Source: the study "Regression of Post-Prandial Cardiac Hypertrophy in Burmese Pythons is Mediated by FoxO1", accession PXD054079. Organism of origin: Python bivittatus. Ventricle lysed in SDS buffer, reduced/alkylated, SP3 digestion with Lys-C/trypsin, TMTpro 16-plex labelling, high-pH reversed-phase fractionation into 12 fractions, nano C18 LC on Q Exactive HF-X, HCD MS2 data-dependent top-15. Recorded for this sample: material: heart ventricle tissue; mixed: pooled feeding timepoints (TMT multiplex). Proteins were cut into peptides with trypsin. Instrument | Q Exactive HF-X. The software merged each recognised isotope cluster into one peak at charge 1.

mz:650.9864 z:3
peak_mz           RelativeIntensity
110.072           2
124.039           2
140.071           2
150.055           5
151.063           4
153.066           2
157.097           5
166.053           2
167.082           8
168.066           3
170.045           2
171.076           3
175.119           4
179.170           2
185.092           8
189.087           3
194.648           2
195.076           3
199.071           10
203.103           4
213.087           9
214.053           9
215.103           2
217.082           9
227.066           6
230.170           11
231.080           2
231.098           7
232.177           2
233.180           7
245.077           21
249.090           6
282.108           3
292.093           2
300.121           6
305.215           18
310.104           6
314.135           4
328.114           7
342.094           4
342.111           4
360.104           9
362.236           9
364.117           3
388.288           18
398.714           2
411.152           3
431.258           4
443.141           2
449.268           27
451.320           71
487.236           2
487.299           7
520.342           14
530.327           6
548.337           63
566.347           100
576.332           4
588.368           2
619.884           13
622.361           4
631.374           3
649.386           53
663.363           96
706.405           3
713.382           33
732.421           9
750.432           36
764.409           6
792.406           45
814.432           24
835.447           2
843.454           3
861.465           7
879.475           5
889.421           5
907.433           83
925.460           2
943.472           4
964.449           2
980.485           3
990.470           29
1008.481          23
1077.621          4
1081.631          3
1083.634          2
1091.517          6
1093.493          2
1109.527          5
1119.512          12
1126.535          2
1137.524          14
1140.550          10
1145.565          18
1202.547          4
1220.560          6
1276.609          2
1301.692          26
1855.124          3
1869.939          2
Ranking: {"(tmtpro)-GSVDEDTETM(ox)DK(tmtpro)": "99%"}
Calculated mass: 1949.9385 Da
Measured neutral mass: 1949.937 Da
Order not shown by the fragments: none
Fragment assignments: 189.087 (int(DT-CO)), 199.071 (int(DT-H2O)), 203.103 (int(TE-CO)), 213.087 (int(TE-H2O)), 215.103 (int(VD)), 217.082 (int(DT)), 227.066 (int(DE-H2O)), 231.080 (int(TM(ox)-H2O)), 231.098 (int(TE)), 245.077 (int(DE)), 249.090 (int(TM(ox))), 305.215 (cleaved tag), 342.094 (int(DED-H2O)), 360.104 (int(DED)), 362.236 (b1), 364.117 (int(TM(ox)D)), 398.714 (y4-H2O²⁺), 431.258 (b2-H2O), 449.268 (b2), 451.320 (y1), 520.342 (a3), 530.327 (b3-H2O), 548.337 (b3), 566.347 (y2), 649.386 (y3-CH4SO), 663.363 (b4), 713.382 (y3), 750.432 (y4-CH4SO), 764.409 (a5), 792.406 (b5), 814.432 (y4), 879.475 (y5-CH4SO), 889.421 (b6-H2O), 907.433 (b6), 925.460 (y5-H2O), 943.472 (y5), 980.485 (a7), 990.470 (b7-H2O), 1008.481 (b7), 1109.527 (a8), 1119.512 (b8-H2O), 1137.524 (b8), 1220.560 (b9-H2O)